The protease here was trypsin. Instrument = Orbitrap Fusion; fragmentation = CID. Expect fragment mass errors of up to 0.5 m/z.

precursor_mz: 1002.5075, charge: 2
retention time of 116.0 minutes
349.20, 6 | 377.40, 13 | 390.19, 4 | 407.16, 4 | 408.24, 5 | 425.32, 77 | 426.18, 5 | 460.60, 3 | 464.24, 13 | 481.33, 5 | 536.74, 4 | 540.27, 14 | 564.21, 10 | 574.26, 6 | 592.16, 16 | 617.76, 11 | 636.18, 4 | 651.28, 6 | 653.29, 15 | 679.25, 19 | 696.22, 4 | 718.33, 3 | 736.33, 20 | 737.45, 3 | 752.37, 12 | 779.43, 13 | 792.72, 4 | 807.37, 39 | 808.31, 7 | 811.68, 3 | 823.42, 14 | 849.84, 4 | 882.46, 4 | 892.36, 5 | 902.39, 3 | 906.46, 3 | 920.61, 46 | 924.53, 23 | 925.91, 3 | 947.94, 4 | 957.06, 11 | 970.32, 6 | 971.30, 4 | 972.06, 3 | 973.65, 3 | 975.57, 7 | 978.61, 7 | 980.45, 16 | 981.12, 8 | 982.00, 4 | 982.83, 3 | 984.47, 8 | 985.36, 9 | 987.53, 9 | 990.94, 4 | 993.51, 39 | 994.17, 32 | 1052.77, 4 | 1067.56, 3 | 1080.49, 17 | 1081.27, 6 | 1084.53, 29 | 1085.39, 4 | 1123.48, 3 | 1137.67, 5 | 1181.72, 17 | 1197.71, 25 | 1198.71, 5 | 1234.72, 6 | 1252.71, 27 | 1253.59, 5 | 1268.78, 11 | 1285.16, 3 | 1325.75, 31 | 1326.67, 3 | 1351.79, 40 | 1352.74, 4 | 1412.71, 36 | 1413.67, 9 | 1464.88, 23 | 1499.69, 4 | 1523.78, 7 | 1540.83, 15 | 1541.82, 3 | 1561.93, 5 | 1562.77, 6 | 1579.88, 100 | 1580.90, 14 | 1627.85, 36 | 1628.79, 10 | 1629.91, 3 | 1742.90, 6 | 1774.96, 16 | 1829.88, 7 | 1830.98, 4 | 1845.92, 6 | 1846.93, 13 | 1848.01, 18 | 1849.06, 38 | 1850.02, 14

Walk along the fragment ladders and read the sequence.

Taking the precursor at m/z 1002.5075 with its charge of 2+, we get a neutral mass of 2003.000 Da.

y ions: C-terminus first, starting mass water plus a proton (19.018):
y? 425.32: +406.30 = a stretch that the mass alone does not identify
y? 540.27: +114.95 = D
y? 653.29: +113.02 = L/I
y? 752.37: +99.08 = V
y? 823.42: +71.05 = A
y? 924.53: +101.11 = T
y? 1084.53: +160.00 = C(+57.02)
y? 1197.71: +113.18 = L/I
y? 1268.78: +71.07 = A
y? 1325.75: +56.97 = G
y? 1412.71: +86.96 = S
y? 1540.83: +128.12 = Q
y? 1627.85: +87.02 = S
Delta (MH+ - last y): 376.16 = F with the terminal +229.16

b ladder, read from the N-terminal end, beginning with a proton (1.007):
b1 377.40: +376.39 = F with the terminal +229.16
b2 464.24: +86.84 = S
b? 736.33: +272.09 = a stretch that the mass alone does not identify
b? 807.37: +71.04 = A
b? 920.61: +113.24 = L/I
b? 1080.49: +159.88 = C(+57.02)
b? 1181.72: +101.23 = T
b? 1252.71: +70.99 = A
b? 1351.79: +99.08 = V
b? 1464.88: +113.09 = L/I
b? 1579.88: +115.00 = D
b? 1742.90: +163.02 = Y
b? 1829.88: +86.98 = S
Last b ion to MH+ minus water: 156.12 = R

The peptide in the match is (tmt)-FSQSGALC(cam)TAVLDYSR, at 2002.999 Da by calculation. Note that the steps do not separate L from I.

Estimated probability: 99%
Ion assignments:
- y3 +YSR, 425.32
- y4 +D, 540.27
- y5 +L, 653.29
- y6 +V, 752.37
- y7 +A, 823.42
- y8 +T, 924.53
- y9 +C(cam), 1084.53
- y10 +L, 1197.71
- y11 +A, 1268.78
- y12 +G, 1325.75
- y13 +S, 1412.71
- y14 +Q, 1540.83
- y15 +S, 1627.85
- b1 +(tmt)-F, 377.40
- b2 +S, 464.24
- b5 +QSG, 736.33
- b6 +A, 807.37
- b7 +L, 920.61
- b8 +C(cam), 1080.49
- b9 +T, 1181.72
- b10 +A, 1252.71
- b11 +V, 1351.79
- b12 +L, 1464.88
- b13 +D, 1579.88
- b14 +Y, 1742.90
- b15 +S, 1829.88
- y3-NH3, 408.24
- y8-H2O, 906.46
- y9-NH3, 1067.56
- y14-NH3, 1523.78
- b10-H2O, 1234.72
- b13-H2O, 1561.93
- b13-NH3, 1562.77
- a6, 779.43
- prec-H2O 2+, 993.51
- y3 iso1, 426.18
- b5 iso1, 737.45
- b6 iso1, 808.31
- y9 iso1, 1085.39
- y10 iso1, 1198.71
- b10 iso1, 1253.59
- y12 iso1, 1326.67
- b11 iso1, 1352.74
- y13 iso1, 1413.67
- y14 iso1, 1541.82
- b13 iso1, 1580.90
- y15 iso1, 1628.79
- b15 iso1, 1830.98